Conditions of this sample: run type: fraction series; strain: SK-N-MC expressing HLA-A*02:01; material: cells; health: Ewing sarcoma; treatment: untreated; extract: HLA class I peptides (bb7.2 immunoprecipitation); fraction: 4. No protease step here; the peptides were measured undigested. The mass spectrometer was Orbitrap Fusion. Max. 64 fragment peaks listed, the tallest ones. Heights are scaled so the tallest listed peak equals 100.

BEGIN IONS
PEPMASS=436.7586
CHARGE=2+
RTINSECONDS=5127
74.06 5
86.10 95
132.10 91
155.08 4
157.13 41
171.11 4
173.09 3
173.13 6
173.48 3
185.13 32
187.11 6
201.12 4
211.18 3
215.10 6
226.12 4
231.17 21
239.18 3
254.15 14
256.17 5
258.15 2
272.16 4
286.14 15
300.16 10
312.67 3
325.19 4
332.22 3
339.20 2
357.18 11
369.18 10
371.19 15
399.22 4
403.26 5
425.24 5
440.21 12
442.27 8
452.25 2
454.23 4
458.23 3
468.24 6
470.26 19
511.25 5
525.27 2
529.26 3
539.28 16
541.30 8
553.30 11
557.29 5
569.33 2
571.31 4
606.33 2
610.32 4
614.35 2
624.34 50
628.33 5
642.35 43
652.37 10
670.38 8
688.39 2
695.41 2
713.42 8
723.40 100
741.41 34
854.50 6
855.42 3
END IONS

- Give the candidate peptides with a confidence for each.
  ALADVATVL (99%)

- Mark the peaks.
  imm. T (74.06), imm. L/I (86.10), y1 (132.10), internal AT-H2O (155.08), a2 (157.13), internal VA (171.11), internal AT (173.09), internal TV-CO (173.13), b2 (185.13), internal DV-CO (187.11), internal TV (201.12), internal DV (215.10), y2 (231.17), internal VAT-H2O (254.15), b3 (256.17), internal VAT (272.16), internal ADV (286.14), internal LAD (300.16), y3 (332.22), internal ADVA (357.18), b4 (371.19), internal LADV (399.22), y4 (403.26), a5 (442.27), b5-H2O (452.25), b5 (470.26), b6 (541.30), a7 (614.35), b7-H2O (624.34), b7 (642.35), y7-H2O (670.38), y7 (688.39), a8 (713.42), b8-H2O (723.40), b8 (741.41)

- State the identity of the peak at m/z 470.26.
  That's b5 at m/z 470.26, in other words the first 5 residues (ALADV), charge 1+.

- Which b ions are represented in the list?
  b2, b3, b4, b5, b6, b7 and b8.

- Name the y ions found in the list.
  y1, y2, y3, y4 and y7.

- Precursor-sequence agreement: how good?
  Theory gives m/z 436.7580; the error is then +1.3 ppm.